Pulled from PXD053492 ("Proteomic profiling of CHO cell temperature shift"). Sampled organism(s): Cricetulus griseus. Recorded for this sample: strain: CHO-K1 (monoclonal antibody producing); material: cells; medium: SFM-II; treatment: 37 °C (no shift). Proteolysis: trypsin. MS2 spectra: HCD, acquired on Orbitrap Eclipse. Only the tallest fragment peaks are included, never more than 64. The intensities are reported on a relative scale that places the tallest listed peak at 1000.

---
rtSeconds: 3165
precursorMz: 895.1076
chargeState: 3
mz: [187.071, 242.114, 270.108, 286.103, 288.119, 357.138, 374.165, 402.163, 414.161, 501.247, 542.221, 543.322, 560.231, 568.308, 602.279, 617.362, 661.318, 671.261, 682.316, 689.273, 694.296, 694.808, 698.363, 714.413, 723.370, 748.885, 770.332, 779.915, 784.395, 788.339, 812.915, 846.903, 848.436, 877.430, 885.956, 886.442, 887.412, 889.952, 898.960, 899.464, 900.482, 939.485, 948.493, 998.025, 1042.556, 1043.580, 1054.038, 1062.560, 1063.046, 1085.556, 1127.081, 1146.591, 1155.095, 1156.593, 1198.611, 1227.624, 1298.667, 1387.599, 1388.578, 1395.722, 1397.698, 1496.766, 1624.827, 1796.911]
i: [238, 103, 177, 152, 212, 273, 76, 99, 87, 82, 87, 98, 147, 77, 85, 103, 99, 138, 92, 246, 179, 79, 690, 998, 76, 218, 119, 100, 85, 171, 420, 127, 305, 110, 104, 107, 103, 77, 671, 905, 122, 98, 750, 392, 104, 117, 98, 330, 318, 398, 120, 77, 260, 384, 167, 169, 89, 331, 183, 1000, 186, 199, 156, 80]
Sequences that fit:
1) DATSGQEVVTAGATPAAAGEGQPPSTGKK: high, 99%
Modifications: none
Calculated monoisotopic mass: 2682.3097 Da
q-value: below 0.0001
Neutral mass: 2682.301 Da
Residues the ladder does not order: D1-A2, G5-Q6, G12-A13, G19-Q22, P24-K29
Peak assignments: 1395.722 y15; 714.413 y7; 899.464 y20++ isotope; 948.493 y21++; 698.363 y15++; 898.960 y20++; 812.915 y18++; 1085.556 y11; 998.025 y22++; 1156.593 y12; 848.436 y19++; 357.138 b4-H2O; 1155.095 y25++; 689.273 b7; 187.071 b2; 748.885 y16++; 288.119 b3; 1496.766 y16; 270.108 b3-H2O; 788.339 b8; 1227.624 y13; 1198.611 y26++; 1624.827 y18; 560.231 b6; 671.261 b7-H2O; 770.332 b8-H2O; 617.362 y6; 887.412 b9; 402.163 internal SGQE; 939.485 y21-H2O++; 1054.038 y23-NH3++; 1298.667 y14; 414.161 b5-H2O; 542.221 b6-H2O; 1796.911 y20; 568.308 internal PPSTGK; 889.952 y20-H2O++; 374.165 internal TSGQ